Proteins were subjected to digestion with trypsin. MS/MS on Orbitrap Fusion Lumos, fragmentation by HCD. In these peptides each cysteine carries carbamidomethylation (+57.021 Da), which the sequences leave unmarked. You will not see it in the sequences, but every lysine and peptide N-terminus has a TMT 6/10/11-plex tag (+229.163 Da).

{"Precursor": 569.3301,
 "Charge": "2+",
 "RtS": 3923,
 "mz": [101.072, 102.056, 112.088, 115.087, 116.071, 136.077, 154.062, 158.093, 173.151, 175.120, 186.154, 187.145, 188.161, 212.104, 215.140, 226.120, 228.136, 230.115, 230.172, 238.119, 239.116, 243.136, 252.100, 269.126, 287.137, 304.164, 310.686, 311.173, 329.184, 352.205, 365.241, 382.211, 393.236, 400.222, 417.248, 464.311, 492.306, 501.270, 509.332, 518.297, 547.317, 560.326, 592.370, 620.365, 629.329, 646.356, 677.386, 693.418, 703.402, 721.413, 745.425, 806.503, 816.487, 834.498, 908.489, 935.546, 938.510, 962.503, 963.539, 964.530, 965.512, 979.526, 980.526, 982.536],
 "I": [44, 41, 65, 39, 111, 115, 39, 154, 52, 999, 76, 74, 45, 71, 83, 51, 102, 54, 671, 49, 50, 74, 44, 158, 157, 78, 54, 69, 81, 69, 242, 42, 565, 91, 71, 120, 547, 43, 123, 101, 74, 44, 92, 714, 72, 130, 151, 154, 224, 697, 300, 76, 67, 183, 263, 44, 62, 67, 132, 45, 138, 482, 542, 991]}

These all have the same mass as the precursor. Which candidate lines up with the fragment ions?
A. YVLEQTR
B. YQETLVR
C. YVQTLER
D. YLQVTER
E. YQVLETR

The peptide is YVQTLER (C).

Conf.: confident
Peak annotations: 175.120: y1; 620.365: b3; 721.413: b4; 230.172: intact tag; 393.236: b1; 492.306: b2; 745.425: y6; 365.241: a1; 703.402: b4-H2O; 834.498: b5; 287.137: y2-NH3; 158.093: y1-NH3; 693.418: a4; 963.539: b6; 646.356: y5; 464.311: a2; 136.077: imm(Y); 228.136: internal VQ; 518.297: y4; 592.370: a3; 400.222: y3-NH3; 215.140: internal TL; 329.184: internal VQT; 304.164: y2; 806.503: a5; 187.145: internal TL-CO; 243.136: internal LE; 629.329: y5-NH3; 212.104: internal QT-H2O; 417.248: y3; 311.173: internal VQT-H2O; 816.487: b5-H2O; 112.088: imm(R-NH3); 230.115: internal QT; 101.072: imm(Q); 560.326: p-H2O^2+; 935.546: a6; 501.270: y4-NH3; 102.056: imm(E)